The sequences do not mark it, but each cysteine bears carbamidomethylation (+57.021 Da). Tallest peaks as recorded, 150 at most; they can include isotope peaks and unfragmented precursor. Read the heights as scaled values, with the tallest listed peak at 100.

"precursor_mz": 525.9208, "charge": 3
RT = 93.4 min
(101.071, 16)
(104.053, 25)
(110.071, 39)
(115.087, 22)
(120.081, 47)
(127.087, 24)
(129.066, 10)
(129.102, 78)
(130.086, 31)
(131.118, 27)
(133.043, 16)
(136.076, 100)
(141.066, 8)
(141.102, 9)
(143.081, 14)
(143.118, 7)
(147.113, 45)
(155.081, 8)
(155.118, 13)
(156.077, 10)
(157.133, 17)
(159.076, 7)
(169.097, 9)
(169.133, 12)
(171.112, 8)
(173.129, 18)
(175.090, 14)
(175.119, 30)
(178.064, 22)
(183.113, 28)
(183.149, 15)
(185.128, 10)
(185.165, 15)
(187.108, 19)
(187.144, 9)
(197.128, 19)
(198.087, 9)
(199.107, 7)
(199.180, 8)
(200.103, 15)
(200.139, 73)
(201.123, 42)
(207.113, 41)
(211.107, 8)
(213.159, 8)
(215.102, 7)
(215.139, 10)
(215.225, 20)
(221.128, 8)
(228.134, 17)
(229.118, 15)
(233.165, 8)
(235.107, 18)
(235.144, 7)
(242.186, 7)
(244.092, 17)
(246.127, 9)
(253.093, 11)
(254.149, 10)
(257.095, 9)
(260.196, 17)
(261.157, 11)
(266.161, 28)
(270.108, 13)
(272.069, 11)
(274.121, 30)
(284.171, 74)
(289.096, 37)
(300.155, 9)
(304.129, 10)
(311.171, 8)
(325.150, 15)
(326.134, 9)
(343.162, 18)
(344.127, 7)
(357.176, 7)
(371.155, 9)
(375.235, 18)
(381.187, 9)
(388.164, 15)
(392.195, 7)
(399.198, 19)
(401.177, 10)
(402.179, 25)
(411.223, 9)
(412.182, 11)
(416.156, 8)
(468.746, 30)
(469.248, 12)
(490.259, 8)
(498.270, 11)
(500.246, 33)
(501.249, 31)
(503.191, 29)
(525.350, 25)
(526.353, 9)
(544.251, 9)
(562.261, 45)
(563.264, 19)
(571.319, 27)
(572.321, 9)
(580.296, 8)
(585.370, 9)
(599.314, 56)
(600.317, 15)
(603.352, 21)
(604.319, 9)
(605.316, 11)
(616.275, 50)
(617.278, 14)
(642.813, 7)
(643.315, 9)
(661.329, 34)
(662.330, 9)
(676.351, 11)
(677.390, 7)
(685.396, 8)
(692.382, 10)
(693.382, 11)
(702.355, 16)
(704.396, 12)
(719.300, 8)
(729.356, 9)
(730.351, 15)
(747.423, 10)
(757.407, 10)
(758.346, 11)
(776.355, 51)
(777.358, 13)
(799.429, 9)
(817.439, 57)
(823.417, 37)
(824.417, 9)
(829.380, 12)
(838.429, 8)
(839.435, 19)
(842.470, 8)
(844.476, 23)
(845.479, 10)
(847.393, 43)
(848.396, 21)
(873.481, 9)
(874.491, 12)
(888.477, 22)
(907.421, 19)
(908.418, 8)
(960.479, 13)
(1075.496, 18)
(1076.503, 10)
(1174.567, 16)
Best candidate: ICQVDIADVYDHK (50%); alternatively LCQVDIADVYDHK (50%)
The I/L forms fit the peaks equally well.
Observed mass: 1574.741 Da
Marked peaks under the best match:
m/z 101.071: imm(Q)
m/z 110.071: imm(H)
m/z 129.102: y(1)-H2O
m/z 130.086: y(1)-NH3
m/z 133.043: imm(C(cam))
m/z 136.076: imm(Y)
m/z 147.113: y(1)
m/z 200.103: y(3)^2+
m/z 246.127: a(2)
m/z 266.161: y(2)-H2O
m/z 274.121: b(2)
m/z 284.171: y(2)
m/z 300.155: DIA internal
m/z 343.162: QVD internal
m/z 381.187: y(3)-H2O
m/z 388.164: CQV internal
m/z 392.195: y(10)^3+
m/z 399.198: y(3)
m/z 402.179: b(3)
m/z 416.156: YDH internal
m/z 503.191: CQVD internal
m/z 544.251: y(4)-H2O
m/z 562.261: y(4)
m/z 563.264: y(4) M+1
m/z 616.275: b(5)
m/z 617.278: b(5) M+1
m/z 642.813: y(11)-H2O^2+
m/z 643.315: y(5)-H2O
m/z 661.329: y(5)
m/z 662.330: y(5) M+1
m/z 729.356: b(6)
m/z 758.346: y(6)-H2O
m/z 776.355: y(6)
m/z 777.358: y(6) M+1
m/z 829.380: y(7)-H2O
m/z 847.393: y(7)
m/z 848.396: y(7) M+1
m/z 960.479: y(8)
m/z 1075.496: y(9)
m/z 1076.503: y(9) M+1
m/z 1174.567: y(10)

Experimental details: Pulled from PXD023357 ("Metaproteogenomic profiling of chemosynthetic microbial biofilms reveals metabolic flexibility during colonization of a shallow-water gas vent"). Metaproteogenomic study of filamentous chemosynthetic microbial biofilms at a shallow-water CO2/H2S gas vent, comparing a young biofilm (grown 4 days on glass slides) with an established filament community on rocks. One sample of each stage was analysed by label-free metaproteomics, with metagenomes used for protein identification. The sample: organism: microbial mat metagenome (Epsilon- and Gammaproteobacteria); material: filamentous microbial biofilm; setting: shallow-water marine gas vent, about 3 m depth; extract: total protein, Laemmli buffer and urea, in-gel trypsin digest; method: label-free nanoLC-MS/MS, C18, Q Exactive HF, data-dependent acquisition. The digesting enzyme was trypsin.